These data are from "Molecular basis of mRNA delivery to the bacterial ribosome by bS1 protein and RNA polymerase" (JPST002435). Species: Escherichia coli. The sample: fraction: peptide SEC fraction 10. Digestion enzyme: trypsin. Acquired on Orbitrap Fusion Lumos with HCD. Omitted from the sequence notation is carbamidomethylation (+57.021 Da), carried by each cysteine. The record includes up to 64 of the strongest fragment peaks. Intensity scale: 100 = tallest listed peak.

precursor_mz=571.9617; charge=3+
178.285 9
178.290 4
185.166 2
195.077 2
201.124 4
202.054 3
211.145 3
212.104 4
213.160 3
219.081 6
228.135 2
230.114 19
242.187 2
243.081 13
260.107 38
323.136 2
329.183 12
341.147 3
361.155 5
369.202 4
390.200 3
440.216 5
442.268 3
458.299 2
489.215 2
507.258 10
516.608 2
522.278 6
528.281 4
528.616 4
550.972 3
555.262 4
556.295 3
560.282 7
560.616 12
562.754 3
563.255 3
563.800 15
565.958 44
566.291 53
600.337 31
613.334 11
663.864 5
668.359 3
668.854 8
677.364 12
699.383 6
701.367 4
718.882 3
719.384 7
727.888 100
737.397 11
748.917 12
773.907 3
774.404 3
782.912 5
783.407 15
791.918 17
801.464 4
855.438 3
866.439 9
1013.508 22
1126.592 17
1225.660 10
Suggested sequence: MQTQVLFEHPLNEK
Estimated confidence: firm, 99%
Chemical formula: C76H120N20O23S; Theoretical neutral mass: 1712.8556 Da; Precursor mass error: +4.5 ppm; Share of listed intensity explained: 81%; Bonds covered: 10 of 13; Order not fixed by the main ion series: P10-L11, N12-K14
Annotation: internal VL-28 (185.166), internal PL (211.145), internal QT-18 (212.104), internal VL (213.160), internal QV (228.135), internal QT (230.114), b2-17 (243.081), b2 (260.107), internal TQV (329.183), b3 (361.155), y6^2 (369.202), y3 (390.200), internal TQVL (442.268), b4 (489.215), y8^2 (507.258), y13^3 (528.281), y13^3 isotope (528.616), y9^2 (563.800), prec-18^3 (565.958), prec-17^3 (566.291), y5 (600.337), y10^2 (613.334), y11-18^2 (668.359), y11-17^2 (668.854), y11^2 (677.364), b6 (701.367), y12-18^2 (718.882), y6-18 (719.384), y12^2 (727.888), y6 (737.397), y13-18^2 (782.912), y13-17^2 (783.407), y13^2 (791.918), y7 (866.439), y8 (1013.508), y9 (1126.592), y10 (1225.660)